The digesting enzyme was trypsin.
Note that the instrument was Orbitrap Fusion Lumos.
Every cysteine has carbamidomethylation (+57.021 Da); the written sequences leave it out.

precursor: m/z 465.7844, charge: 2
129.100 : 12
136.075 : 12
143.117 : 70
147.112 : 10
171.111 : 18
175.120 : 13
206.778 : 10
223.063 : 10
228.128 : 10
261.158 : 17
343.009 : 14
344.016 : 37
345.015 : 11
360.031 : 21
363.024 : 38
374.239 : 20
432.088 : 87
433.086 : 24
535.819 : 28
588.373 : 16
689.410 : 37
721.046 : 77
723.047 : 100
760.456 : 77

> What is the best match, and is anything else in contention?
GLATTLINK
Probability: 99%

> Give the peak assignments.
y1-H2O: 129.100
a2: 143.117
y1: 147.112
b2: 171.111
y2: 261.158
y3: 374.239
y5: 588.373
y6: 689.410
y7: 760.456